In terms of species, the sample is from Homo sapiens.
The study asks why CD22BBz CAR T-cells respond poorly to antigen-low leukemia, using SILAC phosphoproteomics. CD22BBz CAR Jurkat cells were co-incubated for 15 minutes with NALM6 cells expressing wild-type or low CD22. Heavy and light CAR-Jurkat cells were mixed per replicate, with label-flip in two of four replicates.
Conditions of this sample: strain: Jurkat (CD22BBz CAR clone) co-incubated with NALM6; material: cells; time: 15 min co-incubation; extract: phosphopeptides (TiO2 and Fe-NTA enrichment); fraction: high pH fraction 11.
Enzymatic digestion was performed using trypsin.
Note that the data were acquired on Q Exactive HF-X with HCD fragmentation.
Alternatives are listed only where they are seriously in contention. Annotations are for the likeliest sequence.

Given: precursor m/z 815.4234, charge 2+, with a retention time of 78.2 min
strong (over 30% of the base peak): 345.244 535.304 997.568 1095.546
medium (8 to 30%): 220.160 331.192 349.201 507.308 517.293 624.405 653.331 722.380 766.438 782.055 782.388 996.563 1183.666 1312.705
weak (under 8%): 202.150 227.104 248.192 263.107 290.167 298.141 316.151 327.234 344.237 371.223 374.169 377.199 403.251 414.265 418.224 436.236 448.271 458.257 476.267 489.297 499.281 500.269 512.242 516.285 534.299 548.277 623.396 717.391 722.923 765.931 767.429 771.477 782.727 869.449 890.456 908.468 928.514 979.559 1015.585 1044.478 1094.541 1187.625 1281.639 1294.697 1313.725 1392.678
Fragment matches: {"b2-H2O+": 202.150, "b2+": 220.160, "internal PE": 227.104, "y2+": 248.192, "internal ESV-H2O": 298.141, "internal ESV": 316.151, "y3-H2O+": 327.234, "b3-H2O+": 331.192, "y3+": 345.244, "b3+": 349.201, "internal PEF": 374.169, "y4-H3PO4+": 414.265, "b4-H2O+": 418.224, "b4+": 436.236, "internal K[Label:2H(4)]ESV": 448.271, "y9-H3PO4++": 499.281, "a5+": 507.308, "y4+": 512.242, "b5-H2O+": 517.293, "b5+": 535.304, "y9++": 548.277, "y6-H3PO4+": 624.405, "y6+": 722.380, "y13-H3PO4++": 722.923, "parent-H3PO4++": 766.438, "y7-H3PO4+": 771.477, "y7+": 869.449, "b8-H2O+": 890.456, "b8+": 908.468, "y9-H3PO4+": 997.568, "y9+": 1095.546, "y11-H3PO4+": 1183.666, "b11-H3PO4+": 1187.625, "y11+": 1281.639, "y12-H3PO4+": 1312.705, "y12-H2O+": 1392.678}
Possible peptides:
  SK[Label:2H(4)]ESVPEFPLS[Phospho]PPK[Label:2H(4)] 99%
Theoretical neutral mass: 1628.8303 Da
Error: +1.2 ppm
Share of listed intensity explained: 76%
Cleavages seen: 9 of 13
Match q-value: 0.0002
Source protein: Stathmin (STMN1, P16949)
Protein's organism: Homo sapiens
Observed mass: 1628.832 Da